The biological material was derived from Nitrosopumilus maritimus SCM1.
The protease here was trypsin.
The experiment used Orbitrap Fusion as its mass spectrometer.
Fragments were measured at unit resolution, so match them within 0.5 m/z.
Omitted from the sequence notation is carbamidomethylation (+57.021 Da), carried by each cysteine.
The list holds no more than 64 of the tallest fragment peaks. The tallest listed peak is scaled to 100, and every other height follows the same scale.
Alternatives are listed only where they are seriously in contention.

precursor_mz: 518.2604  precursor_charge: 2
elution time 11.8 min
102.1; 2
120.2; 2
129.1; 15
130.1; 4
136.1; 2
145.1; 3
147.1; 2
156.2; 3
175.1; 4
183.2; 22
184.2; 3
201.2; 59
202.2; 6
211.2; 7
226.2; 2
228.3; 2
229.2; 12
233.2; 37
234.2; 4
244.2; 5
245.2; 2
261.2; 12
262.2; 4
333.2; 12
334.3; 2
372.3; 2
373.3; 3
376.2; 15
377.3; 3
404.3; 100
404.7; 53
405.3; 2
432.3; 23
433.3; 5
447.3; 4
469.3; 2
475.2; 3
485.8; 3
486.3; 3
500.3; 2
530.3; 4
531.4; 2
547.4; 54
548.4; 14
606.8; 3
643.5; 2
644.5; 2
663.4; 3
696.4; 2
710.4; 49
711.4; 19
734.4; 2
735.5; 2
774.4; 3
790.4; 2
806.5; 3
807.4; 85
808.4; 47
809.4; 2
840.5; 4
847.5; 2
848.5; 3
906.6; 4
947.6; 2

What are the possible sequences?
EVPYDVASR
Assignment confidence: 99%

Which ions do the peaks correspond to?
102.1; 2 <a1+>
120.2; 2 <unassigned>
129.1; 15 <unassigned>
130.1; 4 <unassigned>
136.1; 2 <Imm-Y>
145.1; 3 <unassigned>
147.1; 2 <unassigned>
156.2; 3 <unassigned>
175.1; 4 <y1+>
183.2; 22 <unassigned>
184.2; 3 <unassigned>
201.2; 59 <a2+>
202.2; 6 <unassigned>
211.2; 7 <b2-H2O+>
226.2; 2 <unassigned>
228.3; 2 <unassigned>
229.2; 12 <b2+>
233.2; 37 <unassigned>
234.2; 4 <unassigned>
244.2; 5 <y2-H2O+>
245.2; 2 <unassigned>
261.2; 12 <unassigned>
262.2; 4 <y2+>
333.2; 12 <y3+>
334.3; 2 <unassigned>
372.3; 2 <unassigned>
373.3; 3 <unassigned>
376.2; 15 <unassigned>
377.3; 3 <unassigned>
404.3; 100 <y7++>
404.7; 53 <unassigned>
405.3; 2 <unassigned>
432.3; 23 <y4+>
433.3; 5 <y4+ iso1>
447.3; 4 <unassigned>
469.3; 2 <unassigned>
475.2; 3 <unassigned>
485.8; 3 <unassigned>
486.3; 3 <unassigned>
500.3; 2 <unassigned>
530.3; 4 <y5-NH3+>
531.4; 2 <unassigned>
547.4; 54 <y5+>
548.4; 14 <y5+ iso1>
606.8; 3 <unassigned>
643.5; 2 <unassigned>
644.5; 2 <unassigned>
663.4; 3 <unassigned>
696.4; 2 <unassigned>
710.4; 49 <y6+>
711.4; 19 <y6+ iso1>
734.4; 2 <unassigned>
735.5; 2 <unassigned>
774.4; 3 <b7+>
790.4; 2 <y7-NH3+>
806.5; 3 <unassigned>
807.4; 85 <y7+>
808.4; 47 <y7+ iso1>
809.4; 2 <unassigned>
840.5; 4 <unassigned>
847.5; 2 <unassigned>
848.5; 3 <unassigned>
906.6; 4 <y8+>
947.6; 2 <unassigned>

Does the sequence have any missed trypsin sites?
None.